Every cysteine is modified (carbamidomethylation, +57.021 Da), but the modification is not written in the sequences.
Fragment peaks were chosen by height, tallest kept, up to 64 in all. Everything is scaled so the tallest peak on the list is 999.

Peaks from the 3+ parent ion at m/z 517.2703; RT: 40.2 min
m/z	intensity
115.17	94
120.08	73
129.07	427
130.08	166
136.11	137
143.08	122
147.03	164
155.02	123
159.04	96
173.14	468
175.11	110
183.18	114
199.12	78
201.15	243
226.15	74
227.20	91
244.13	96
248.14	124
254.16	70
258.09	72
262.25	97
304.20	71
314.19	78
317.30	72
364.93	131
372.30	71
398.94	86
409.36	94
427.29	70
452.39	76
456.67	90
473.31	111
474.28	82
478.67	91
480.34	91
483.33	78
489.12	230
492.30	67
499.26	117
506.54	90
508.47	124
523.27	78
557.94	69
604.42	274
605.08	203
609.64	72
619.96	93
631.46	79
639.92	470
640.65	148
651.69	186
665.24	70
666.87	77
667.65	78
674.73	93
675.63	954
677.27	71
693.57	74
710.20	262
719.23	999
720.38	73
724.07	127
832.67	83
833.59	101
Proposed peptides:
#1 LSAAANTLRENFDK (99%)
PTMs: none
Chemical formula: C66H108N20O23
Calculated mass: 1548.7896 Da
Mass error: -0.4 ppm
Share of listed intensity explained: 48%
Backbone bonds with an ion: 7 of 13
Precursor neutral mass: 1548.789 Da
Annotated peaks:
120.08	F immonium
129.07	y(1)-H2O
147.03	y(1)
173.14	a(2)
183.18	b(2)-H2O
201.15	b(2)
244.13	a(3) or y(2)-H2O
254.16	b(3)-H2O
262.25	y(2) or y(4)^2
409.36	y(3)
523.27	y(4)
604.42	y(10)^2
639.92	y(11)^2
675.63	y(12)^2
719.23	y(13)^2

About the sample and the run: The biological material was derived from Methylorubrum extorquens PA1. The sample: strain: PA1; material: bacterial cells. Protease for the digest: trypsin. Fragmentation by HCD; spectra measured on Orbitrap Fusion. Low-resolution MS/MS; allow 0.5 m/z on fragment masses.